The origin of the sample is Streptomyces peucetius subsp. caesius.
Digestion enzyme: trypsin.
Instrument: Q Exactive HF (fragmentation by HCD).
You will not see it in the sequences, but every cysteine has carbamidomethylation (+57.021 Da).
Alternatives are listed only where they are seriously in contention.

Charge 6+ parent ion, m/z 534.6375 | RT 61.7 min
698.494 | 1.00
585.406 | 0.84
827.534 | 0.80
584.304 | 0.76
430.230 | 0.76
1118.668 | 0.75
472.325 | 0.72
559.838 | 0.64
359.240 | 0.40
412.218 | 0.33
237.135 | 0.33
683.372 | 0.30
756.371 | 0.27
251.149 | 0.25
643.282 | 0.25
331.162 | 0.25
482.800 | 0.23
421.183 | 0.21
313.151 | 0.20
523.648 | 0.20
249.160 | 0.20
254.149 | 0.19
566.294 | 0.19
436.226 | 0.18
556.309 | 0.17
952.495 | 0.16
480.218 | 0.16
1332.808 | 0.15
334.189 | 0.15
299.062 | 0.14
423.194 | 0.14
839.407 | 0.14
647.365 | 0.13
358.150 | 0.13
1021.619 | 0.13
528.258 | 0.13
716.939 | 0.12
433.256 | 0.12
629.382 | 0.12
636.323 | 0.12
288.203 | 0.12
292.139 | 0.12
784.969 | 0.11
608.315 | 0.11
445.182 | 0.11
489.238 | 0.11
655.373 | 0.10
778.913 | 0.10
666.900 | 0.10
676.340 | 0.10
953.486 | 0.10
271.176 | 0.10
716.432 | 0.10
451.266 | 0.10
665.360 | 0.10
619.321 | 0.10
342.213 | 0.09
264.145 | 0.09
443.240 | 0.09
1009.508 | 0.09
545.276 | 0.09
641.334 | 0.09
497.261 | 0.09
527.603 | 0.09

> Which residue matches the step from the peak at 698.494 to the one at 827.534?
The residue mass of glutamate (E) is 129.043, which matches the gap of 129.040.

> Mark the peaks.
y2 at 288.203 | y3 at 359.240 | y4 at 472.325 | y5 at 585.406 | y6 at 698.494 | y7 at 827.534 | y8++ at 482.800 | y9 at 1021.619 | y10 at 1118.668 | y10++ at 559.838 | y12 at 1332.808 | y12++ at 666.900 | y13++ at 716.432 | y14++ at 784.969 | y14+++ at 523.648 | b3 at 331.162 | b4 at 430.230 | b5++ at 264.145 | b6 at 584.304 | b7 at 683.372 | y2-NH3 at 271.176 | y3-NH3 at 342.213 | b3-H2O at 313.151 | b4-H2O at 412.218 | b6-H2O at 566.294 | b7-H2O at 665.360 | a6 at 556.309 | a7 at 655.373 | int. VH at 237.135 | int. VPG at 254.149 | int. PGH at 292.139 | int. PVH at 334.189 | int. YGH at 358.150 | int. PGHE at 421.183 | int. PVHV at 433.256 | int. HVTL at 451.266 | y13++ isotope at 716.939

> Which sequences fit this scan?
DSKVPGVLYGHGIDPVHVTLPGHELLLALR (99%)

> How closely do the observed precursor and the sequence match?
The m/z calculates to 534.6350, so the error is +4.7 ppm.

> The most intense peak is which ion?
The signal at m/z 698.494 corresponds to y6, namely the last 6 residues (LLLALR), charge 1+.

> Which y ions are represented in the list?
y2, y3, y4, y5, y6, y7, y8, y9, y10, y12, y13 and y14.